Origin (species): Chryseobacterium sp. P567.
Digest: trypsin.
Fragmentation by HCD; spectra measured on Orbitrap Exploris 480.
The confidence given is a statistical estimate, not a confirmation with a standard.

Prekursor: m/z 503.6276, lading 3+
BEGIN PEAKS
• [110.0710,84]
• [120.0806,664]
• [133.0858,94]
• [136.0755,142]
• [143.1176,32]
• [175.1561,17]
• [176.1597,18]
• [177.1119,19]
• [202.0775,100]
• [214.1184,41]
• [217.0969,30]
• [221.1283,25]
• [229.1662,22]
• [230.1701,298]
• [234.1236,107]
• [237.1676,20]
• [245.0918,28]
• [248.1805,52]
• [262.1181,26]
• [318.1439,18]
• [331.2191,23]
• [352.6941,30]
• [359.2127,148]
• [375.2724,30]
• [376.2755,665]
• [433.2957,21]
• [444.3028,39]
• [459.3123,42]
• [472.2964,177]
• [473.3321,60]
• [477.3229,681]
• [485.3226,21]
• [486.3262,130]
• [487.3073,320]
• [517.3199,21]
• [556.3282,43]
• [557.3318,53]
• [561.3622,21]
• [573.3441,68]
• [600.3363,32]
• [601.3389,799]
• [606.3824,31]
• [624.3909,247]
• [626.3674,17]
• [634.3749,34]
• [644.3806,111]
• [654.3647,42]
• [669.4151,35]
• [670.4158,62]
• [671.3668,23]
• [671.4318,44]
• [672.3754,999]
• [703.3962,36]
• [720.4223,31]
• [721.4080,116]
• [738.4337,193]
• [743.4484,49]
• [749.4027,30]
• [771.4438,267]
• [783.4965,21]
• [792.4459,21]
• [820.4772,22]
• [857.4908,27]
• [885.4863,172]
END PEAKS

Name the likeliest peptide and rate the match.
[+229.1629]-EIEAVNFTK[+229.1629], probability 99%

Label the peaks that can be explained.
y1 +K[+229.1629] 376.2755, y2 +T 477.3229, y3 +F 624.3909, y4 +N 738.4337, b1 +[+229.1629]-E 359.2127, b2 +I 472.2964, b3 +E 601.3389, b4 +A 672.3754, b5 +V 771.4438, b6 +N 885.4863, y2-18 459.3123, y3-18 606.3824, y4-18 720.4223, y4-17 721.4080, y5-17 820.4772, b4-18 654.3647, a1 331.2191, a2 444.3028, a3 573.3441, a4 644.3806, a5 743.4484, a6 857.4908, internal VN 214.1184, internal NF-28 234.1236, internal NF 262.1181, immonium F 120.0806, cleaved tag 230.1701

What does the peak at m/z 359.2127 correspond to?
That's b1 at m/z 359.2127, in other words the first residue (E), charge 1+.

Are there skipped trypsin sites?
The peptide contains none.

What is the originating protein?
TonB-dependent receptor (AOB46_09470, A0A0N0ZX35, Chryseobacterium indologenes), residues 29 to 37; it is shared, with other genes numbering 5.